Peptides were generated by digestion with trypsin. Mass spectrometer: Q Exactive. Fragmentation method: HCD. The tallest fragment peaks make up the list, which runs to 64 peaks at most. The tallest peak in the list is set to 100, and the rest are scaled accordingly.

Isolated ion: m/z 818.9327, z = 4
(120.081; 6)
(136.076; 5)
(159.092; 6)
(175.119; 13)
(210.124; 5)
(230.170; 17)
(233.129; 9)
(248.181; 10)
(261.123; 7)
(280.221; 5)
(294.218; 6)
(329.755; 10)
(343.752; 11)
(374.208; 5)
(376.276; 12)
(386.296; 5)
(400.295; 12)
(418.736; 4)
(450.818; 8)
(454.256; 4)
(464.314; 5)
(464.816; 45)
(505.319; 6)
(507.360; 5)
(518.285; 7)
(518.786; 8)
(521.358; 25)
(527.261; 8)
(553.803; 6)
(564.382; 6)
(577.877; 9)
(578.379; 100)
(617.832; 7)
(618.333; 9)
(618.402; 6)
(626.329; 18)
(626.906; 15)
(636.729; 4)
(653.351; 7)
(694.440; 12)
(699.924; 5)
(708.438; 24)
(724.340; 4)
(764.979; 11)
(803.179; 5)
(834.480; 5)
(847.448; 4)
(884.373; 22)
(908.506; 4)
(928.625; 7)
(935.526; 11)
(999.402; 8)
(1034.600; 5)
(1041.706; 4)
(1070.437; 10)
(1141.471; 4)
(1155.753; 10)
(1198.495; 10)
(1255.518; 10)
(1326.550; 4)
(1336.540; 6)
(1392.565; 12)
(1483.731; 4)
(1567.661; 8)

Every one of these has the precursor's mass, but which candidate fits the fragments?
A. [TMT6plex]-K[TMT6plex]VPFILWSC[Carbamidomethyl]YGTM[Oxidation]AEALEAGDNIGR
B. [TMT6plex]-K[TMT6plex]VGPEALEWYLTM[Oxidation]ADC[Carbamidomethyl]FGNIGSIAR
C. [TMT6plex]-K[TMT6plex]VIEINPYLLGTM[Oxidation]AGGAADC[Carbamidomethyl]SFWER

Select C ([TMT6plex]-K[TMT6plex]VIEINPYLLGTM[Oxidation]AGGAADC[Carbamidomethyl]SFWER). Ion types: b and y; matched: 3 for A, 3 for B and 21 for C.

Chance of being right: 90%
Interpreted peaks: [(120.081, "imm(F)"), (136.076, "imm(Y)"), (159.092, "imm(W)"), (175.119, "y1"), (230.170, "intact tag"), (233.129, "internal PY-CO"), (261.123, "internal PY"), (294.218, "b1++"), (343.752, "b2++"), (374.208, "internal PYL"), (400.295, "b3++"), (464.816, "b4++"), (521.358, "b5++"), (578.379, "b6++"), (626.906, "b7++"), (699.924, "b8-NH3++"), (708.438, "b8++"), (724.340, "y5"), (764.979, "b9++"), (884.373, "y6"), (928.625, "b4"), (999.402, "y7"), (1041.706, "b5"), (1070.437, "y8"), (1141.471, "y9"), (1155.753, "b6"), (1198.495, "y10"), (1255.518, "y11"), (1326.550, "y12"), (1567.661, "y15-CH4SO")]